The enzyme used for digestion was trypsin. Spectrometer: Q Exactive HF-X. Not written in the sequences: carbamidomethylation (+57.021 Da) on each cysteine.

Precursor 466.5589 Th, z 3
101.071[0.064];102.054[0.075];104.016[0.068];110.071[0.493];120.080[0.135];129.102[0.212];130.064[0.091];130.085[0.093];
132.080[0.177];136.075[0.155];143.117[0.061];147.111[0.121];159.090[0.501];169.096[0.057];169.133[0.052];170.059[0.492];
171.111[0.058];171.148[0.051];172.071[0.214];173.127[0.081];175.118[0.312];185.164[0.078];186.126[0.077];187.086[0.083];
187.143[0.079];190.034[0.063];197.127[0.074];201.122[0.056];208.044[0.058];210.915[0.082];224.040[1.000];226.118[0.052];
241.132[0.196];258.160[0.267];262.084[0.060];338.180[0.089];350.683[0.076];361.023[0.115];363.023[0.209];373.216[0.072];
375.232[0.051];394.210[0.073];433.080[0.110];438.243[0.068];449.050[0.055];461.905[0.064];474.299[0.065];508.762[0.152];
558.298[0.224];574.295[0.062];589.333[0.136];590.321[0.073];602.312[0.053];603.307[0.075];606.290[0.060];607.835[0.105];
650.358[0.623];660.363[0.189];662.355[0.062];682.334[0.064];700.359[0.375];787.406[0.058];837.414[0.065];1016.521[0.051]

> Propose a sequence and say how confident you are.
WNM[Oxidation]LHPTETPR
Match confidence: 99%
Other contenders: none in contention

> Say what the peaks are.
102.05,immonium E
110.07,immonium H
159.09,immonium W
175.12,y1+
350.68,y6++
373.22,y3+
574.30,y10-CH4SO++
603.31,y5+
606.29,y10++
700.36,y6+
837.41,y7+

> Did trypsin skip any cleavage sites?
It has none.

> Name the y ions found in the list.
y1, y3, y5, y6, y7 and y10.